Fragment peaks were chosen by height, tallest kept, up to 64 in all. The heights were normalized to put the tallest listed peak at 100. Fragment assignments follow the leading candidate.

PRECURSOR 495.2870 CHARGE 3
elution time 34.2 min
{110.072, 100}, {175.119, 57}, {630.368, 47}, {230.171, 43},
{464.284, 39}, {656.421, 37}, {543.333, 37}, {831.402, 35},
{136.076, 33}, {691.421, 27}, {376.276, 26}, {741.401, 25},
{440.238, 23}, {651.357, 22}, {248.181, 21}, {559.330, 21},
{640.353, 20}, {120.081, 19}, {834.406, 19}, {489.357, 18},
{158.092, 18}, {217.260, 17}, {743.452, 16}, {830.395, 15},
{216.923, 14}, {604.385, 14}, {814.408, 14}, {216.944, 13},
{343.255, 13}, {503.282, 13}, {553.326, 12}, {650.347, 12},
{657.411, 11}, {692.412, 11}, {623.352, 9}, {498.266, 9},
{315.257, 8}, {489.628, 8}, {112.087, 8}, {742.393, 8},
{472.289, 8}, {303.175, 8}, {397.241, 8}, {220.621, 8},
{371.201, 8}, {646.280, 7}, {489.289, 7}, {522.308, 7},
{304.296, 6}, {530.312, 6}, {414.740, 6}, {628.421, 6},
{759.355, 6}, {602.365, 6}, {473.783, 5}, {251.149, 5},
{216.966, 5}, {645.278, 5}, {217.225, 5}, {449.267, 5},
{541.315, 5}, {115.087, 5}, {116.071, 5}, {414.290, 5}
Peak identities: 175.119 -> y1 | 303.175 -> y2 | 440.238 -> y3 | 220.621 -> y3++ | 553.326 -> y4 | 640.353 -> y5 | 741.401 -> y6 | 371.201 -> y6++ | 343.255 -> b1 | 559.330 -> b3 | 630.368 -> b4 | 743.452 -> b5 | 158.092 -> y1-NH3 | 498.266 -> y9-NH3++ | 541.315 -> b3-H2O | 315.257 -> a1 | 110.072 -> Imm-H | 112.087 -> Imm-R-NH3 | 230.171 -> tag ion
Proposed peptides:
#1 [+229.1629]-IESALTSLHQR - confident
Mods: a TMT 6/10/11-plex tag on the N-terminus | Share of listed intensity explained: 42% | Bond coverage: 9 of 10 | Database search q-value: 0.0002 | From protein: Neuronal pentraxin-1 (Nptx1, P47971) | Species: Rattus norvegicus | Order taken from the database: E2-S3
Likely co-fragmented peptide: [+229.1629]-LAELHSDLK[+229.1629] (3+), giving 376.276 -> y1 | 414.290 -> b2 | 489.357 -> y2 | 543.333 -> b3 | 604.385 -> y3 | 656.421 -> b4 | 691.421 -> y4

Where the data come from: Taxonomy: Rattus norvegicus. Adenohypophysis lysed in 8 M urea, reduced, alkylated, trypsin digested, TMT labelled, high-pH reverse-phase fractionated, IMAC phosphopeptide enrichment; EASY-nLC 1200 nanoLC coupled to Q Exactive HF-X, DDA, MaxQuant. Conditions of this sample: material: adenohypophysis; multiplexed conditions: negative control and GnRH (gonadorelin) treated. The proteins underwent trypsin digestion. Which fragmentation method? HCD.